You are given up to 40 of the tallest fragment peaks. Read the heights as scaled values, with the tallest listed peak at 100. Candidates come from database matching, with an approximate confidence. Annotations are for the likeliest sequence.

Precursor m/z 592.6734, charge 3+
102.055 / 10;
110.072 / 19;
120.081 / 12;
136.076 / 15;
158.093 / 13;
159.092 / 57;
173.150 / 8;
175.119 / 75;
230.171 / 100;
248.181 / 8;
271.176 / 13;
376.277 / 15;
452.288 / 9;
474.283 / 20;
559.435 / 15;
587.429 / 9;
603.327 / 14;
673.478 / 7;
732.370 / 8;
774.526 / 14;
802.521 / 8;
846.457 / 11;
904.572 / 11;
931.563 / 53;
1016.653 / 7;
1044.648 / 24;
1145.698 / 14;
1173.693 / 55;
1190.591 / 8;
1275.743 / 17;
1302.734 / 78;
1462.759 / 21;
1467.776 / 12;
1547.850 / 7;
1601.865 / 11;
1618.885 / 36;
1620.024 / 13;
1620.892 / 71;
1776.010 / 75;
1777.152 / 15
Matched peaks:
E immonium: 102.055
y(1)-NH3: 158.093
W immonium: 159.092
y(1): 175.119
whole tag: 230.171
y(2)-NH3: 271.176
y(3): 474.283
a(1): 559.435
b(1): 587.429
y(4): 603.327
a(2): 673.478
y(5): 732.370
a(3): 774.526
b(3): 802.521
b(4): 931.563
a(5): 1016.653
b(5): 1044.648
a(6): 1145.698
b(6): 1173.693
b(7): 1302.734
precursor: 1776.010
Best hit: [TMT6plex]-K[TMT6plex]NTELEEWLR (0.99)
Molecular formula: C74[13C]8H132N18[15N]2O23; Monoisotopic mass: 1774.9983 Da; Explained intensity: 68%; Backbone bonds with an ion: 7 of 9; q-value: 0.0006; Protein match: Nibrin (NBN, O60934); Protein positions: 715-724; Precursor neutral mass: 1774.998 Da

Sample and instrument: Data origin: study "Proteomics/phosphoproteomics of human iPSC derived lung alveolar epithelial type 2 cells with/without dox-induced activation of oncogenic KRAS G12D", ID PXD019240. Taxonomy: Homo sapiens. Recorded for this sample: strain: iPSC line with NKX2-1 GFP and SFTPC tdTomato reporters; material: iPSC-derived alveolar epithelial type 2 cells; genotype: doxycycline-inducible KRAS G12D in AAVS1; extract: whole proteome; tmt mix: doxycycline vs vehicle. The proteins had been digested by trypsin. Measured on Q Exactive HF-X. Fragments with a clear isotope pattern were recalculated as singly charged ions.